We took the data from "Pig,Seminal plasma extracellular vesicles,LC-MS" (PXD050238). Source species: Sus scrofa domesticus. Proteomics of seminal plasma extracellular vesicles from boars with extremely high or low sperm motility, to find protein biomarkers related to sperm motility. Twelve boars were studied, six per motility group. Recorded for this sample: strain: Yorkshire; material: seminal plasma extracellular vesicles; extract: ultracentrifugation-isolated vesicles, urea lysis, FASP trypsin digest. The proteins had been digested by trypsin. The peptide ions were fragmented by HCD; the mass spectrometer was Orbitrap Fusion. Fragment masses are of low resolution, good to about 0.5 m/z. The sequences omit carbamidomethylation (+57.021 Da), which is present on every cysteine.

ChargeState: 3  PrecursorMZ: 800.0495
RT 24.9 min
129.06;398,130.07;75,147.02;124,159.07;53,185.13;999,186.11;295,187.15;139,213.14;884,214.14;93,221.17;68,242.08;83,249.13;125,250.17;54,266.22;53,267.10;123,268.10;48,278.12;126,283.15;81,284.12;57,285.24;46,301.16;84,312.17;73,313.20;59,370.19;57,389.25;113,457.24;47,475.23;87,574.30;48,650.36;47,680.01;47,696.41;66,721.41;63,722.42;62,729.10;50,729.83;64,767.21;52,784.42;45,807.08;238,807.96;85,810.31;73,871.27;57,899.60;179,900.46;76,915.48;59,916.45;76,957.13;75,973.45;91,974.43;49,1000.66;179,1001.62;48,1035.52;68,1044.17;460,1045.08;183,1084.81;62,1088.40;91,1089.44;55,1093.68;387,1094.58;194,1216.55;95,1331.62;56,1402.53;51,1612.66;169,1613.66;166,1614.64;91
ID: VLVSSDGKPLADKDYCNEEMK
Confidence in the match: very strong, 99%
Modified residues: only the fixed ones | Precursor error: +3.1 ppm | Bonds covered: 15 of 20 | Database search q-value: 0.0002 | Source protein: Inactive ribonuclease-like protein 9 (RNASE9, A0A8D0YG19) | Position in protein: 101-121 | Species: Sus scrofa
Identified fragments: 129.06 (y1-H2O), 147.02 (y1), 185.13 (a2), 213.14 (b2), 278.12 (y2), 301.16 (b6^2), 312.17 (b3), 389.25 (y3-H2O), 650.36 (y5), 696.41 (y18^3), 807.08 (y13^2), 810.31 (y6), 899.60 (y15^2), 957.13 (y16^2), 973.45 (y7), 974.43 (y7 M+1), 1000.66 (y17^2), 1044.17 (y18^2), 1088.40 (y8), 1089.44 (y8 M+1), 1093.68 (y19^2), 1216.55 (y9), 1331.62 (y10), 1402.53 (y11), 1612.66 (y13), 1613.66 (y13 M+1)